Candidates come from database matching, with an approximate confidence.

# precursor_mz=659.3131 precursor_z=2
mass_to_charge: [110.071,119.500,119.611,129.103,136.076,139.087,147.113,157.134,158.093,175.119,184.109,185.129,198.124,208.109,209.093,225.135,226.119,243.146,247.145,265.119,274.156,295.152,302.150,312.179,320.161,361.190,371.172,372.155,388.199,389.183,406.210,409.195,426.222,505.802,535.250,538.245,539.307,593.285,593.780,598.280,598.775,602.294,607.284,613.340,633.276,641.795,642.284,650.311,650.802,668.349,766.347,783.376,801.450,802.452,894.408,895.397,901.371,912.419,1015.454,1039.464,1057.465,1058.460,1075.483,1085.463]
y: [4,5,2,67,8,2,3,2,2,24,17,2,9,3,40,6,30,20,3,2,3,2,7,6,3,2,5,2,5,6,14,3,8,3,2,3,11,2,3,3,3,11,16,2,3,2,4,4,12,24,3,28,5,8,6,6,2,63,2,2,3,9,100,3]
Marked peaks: 175.12 is y1, 312.18 is y2, 426.22 is y3, 539.31 is y4, 668.35 is y5, 783.38 is y6, 912.42 is y7, 1075.48 is y8, 538.25 is y8^2, 602.29 is y9^2, 243.15 is b2, 406.21 is b3, 535.25 is b4, 158.09 is y1-NH3, 295.15 is y2-NH3, 409.20 is y3-NH3, 766.35 is y6-NH3, 894.41 is y7-H2O, 895.40 is y7-NH3, 1057.47 is y8-H2O, 1058.46 is y8-NH3, 593.29 is y9-H2O^2, 593.78 is y9-NH3^2, 225.14 is b2-H2O, 226.12 is b2-NH3, 388.20 is b3-H2O, 389.18 is b3-NH3, 650.31 is precursor-H2O^2, 650.80 is precursor-NH3^2, 110.07 is imm(H), 136.08 is imm(Y)
Putative peptide: NKYEDEINHR
Confidence: almost certain
Close rivals: none
Elemental formula: C55H84N18O20
Calculated mass: 1316.6109 Da
Mass error: +0.5 ppm
Bond coverage: 9 of 9
From protein: Keratin, type II cytoskeletal 7 (KRT7, P08729)
Protein positions: 178-187
Organism: Homo sapiens
Precursor neutral mass: 1316.612 Da

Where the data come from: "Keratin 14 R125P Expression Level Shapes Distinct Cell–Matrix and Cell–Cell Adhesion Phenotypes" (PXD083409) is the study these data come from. Source species: Homo sapiens. Sample details: material: integrin adhesion complexes from keratinocytes; time: 72 h culture; extract: DTBP-crosslinked integrin adhesion complex isolation, in-gel trypsin digestion. For digestion, trypsin was used. Tandem mass spectra were obtained on Q Exactive HF.